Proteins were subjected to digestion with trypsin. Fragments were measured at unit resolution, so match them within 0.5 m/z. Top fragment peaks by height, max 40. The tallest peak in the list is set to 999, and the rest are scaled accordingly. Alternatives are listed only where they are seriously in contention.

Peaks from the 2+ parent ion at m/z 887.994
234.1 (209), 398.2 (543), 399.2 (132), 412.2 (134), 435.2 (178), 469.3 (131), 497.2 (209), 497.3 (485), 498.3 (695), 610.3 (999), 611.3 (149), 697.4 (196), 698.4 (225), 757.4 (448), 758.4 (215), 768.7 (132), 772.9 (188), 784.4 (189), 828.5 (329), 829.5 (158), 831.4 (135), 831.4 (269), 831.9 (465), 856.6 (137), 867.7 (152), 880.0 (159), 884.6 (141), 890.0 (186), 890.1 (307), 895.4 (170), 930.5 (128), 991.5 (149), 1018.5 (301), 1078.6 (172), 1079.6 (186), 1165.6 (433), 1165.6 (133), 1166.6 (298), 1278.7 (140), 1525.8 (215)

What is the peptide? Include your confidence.
IHFVLSSYAPIISAEK - 99%

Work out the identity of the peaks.
234.1 is b2-NH3, 398.2 is b3, 399.2 is b3 isotope, 469.3 is a4, 497.3 is b4, 610.3 is b5, 611.3 is b5 isotope, 697.4 is b6, 757.4 is y7, 758.4 is y7 isotope, 784.4 is b7, 828.5 is y8, 829.5 is y8 isotope, 831.9 is y15^2+, 880.0 is p-NH3^2+, 991.5 is y9, 1018.5 is b9, 1078.6 is y10, 1165.6 is y11, 1278.7 is y12

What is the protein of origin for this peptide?
Tubulin alpha chain (TUBA, P33625), residues 265 to 280; it is shared, with other genes numbering 1.

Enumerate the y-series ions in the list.
y7, y8, y9, y10, y11, y12 and y15.

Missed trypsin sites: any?
Zero.